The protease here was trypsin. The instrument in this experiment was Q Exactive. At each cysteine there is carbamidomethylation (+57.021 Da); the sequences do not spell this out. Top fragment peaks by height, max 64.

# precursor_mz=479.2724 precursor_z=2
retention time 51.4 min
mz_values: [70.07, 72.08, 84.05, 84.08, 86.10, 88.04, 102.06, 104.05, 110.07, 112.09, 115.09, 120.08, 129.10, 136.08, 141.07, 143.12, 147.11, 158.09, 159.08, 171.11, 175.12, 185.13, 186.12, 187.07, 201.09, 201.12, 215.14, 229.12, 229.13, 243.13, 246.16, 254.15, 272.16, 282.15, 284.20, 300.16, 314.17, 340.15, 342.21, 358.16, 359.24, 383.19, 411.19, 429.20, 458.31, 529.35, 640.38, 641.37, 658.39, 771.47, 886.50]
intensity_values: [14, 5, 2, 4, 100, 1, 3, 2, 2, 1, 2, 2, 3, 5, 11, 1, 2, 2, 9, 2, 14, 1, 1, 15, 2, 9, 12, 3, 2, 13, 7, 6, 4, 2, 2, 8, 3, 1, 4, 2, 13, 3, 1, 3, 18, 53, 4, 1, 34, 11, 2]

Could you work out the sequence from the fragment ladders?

Precursor (2+) at m/z 479.2724: neutral mass 956.530 Da.

The y series is read from the C-terminus and starts from water plus a proton (19.018):
y1 175.12: +156.10 = R
y2 246.16: +71.04 = A
y3 359.24: +113.08 = L/I
y4 458.31: +99.07 = V
y5 529.35: +71.04 = A
y6 658.39: +129.04 = E
y7 771.47: +113.08 = L/I
y8 886.50: +115.03 = D
MH+ exceeds the last y ion by 71.04, corresponding to A

b series (read from the N-terminus; start 1.007, a proton):
b ion 187.07: +186.06 = a gap (could be W, or A + D, or E + G, in either order)
b ion 300.16: +113.09 = L/I
b ion 429.20: +129.04 = E

So the match is ADLEAVLAR, and its mass works out to 956.529 Da. The mass differences alone cannot distinguish L from I.

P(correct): 0.99
Peak identities: {"72.08": "immonium V", "84.05": "immonium E-H2O", "86.10": "immonium L/I", "88.04": "immonium D", "102.06": "immonium E", "112.09": "immonium R-NH3", "143.12": "internal-AV-CO", "158.09": "y1-NH3", "159.08": "a2", "171.11": "internal-AV", "175.12": "y1", "185.13": "internal-LA", "187.07": "b2", "201.09": "internal-EA", "201.12": "internal-DL-CO", "215.14": "internal-LE-CO", "229.12": "internal-DL", "229.13": "y2-NH3", "243.13": "internal-LE", "246.16": "y2", "272.16": "a3", "282.15": "b3-H2O", "284.20": "internal-AVL", "300.16": "b3", "314.17": "internal-LEA", "340.15": "internal-DLE-H2O", "342.21": "y3-NH3", "358.16": "internal-DLE", "359.24": "y3", "411.19": "b4-H2O", "429.20": "b4", "458.31": "y4", "529.35": "y5", "640.38": "y6-H2O", "658.39": "y6", "771.47": "y7", "886.50": "y8"}